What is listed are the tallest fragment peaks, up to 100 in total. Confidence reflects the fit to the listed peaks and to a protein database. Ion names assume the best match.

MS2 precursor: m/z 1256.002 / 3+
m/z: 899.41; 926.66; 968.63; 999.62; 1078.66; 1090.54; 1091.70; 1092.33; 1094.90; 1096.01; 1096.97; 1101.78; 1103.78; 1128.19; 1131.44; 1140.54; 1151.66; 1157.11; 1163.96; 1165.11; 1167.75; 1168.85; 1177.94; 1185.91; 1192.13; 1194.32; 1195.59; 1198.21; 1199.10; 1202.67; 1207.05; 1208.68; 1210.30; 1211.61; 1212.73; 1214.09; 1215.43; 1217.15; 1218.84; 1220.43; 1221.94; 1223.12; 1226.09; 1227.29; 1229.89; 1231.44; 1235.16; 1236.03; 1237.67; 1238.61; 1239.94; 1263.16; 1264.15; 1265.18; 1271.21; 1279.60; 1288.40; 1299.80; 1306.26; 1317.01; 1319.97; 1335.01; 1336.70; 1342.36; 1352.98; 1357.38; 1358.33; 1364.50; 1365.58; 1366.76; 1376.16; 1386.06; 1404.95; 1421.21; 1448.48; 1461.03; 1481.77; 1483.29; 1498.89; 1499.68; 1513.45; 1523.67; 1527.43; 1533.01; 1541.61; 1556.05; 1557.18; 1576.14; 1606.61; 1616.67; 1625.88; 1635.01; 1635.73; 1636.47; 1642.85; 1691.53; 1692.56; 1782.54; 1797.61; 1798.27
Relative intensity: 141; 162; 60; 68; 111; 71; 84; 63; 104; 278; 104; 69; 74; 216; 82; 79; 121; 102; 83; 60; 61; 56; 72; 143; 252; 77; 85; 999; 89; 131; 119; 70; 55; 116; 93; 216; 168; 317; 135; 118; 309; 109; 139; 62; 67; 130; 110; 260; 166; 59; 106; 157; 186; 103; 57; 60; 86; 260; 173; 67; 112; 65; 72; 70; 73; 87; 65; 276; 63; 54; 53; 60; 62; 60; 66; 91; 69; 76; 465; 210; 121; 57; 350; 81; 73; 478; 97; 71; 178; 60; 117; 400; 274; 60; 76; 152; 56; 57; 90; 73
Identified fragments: nothing assigned
Top hit: unknown

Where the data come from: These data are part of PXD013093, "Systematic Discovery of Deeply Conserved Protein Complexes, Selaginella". The sample under study is from Selaginella moellendorffii. Sample details: run type: fraction series; material: green tissue; extract: native protein extract, size exclusion chromatography; fraction: SEC fraction 26. The protease here was trypsin. The mass spectrometer was Orbitrap Fusion Lumos. Low-resolution MS/MS; allow 0.5 m/z on fragment masses.